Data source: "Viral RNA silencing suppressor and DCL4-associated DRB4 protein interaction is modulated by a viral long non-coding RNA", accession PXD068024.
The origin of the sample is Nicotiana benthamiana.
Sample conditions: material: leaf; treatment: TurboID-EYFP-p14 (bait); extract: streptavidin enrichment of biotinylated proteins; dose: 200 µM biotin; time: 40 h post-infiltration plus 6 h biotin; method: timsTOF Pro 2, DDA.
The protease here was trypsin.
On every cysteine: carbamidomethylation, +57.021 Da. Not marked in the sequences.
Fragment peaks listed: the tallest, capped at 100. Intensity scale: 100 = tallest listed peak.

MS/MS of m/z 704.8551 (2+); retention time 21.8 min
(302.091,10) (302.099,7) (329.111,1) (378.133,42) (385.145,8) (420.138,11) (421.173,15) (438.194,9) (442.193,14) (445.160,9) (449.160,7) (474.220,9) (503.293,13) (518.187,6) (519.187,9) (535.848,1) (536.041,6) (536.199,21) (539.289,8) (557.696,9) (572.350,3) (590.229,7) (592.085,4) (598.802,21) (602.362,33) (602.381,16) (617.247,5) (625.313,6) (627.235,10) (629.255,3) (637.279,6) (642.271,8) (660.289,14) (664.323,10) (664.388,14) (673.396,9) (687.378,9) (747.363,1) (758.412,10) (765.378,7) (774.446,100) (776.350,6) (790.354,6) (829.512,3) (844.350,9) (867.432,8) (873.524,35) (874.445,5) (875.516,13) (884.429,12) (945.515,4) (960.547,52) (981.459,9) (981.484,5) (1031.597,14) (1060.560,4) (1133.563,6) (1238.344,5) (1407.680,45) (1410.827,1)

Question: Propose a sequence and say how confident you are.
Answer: FDDASVTAVTINR
Certainty: confident

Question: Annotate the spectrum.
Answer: y4 (503.293) | y5 (602.362) | y6 (673.396) | y7 (774.446) | y8 (873.524) | y9 (960.547) | y10 (1031.597) | b3 (378.133) | b4 (449.160) | b5 (536.199) | b5-H2O (518.187) | b6-H2O (617.247) | a4 (421.173) | internal DDA (302.099)

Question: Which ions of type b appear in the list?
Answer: b3, b4 and b5.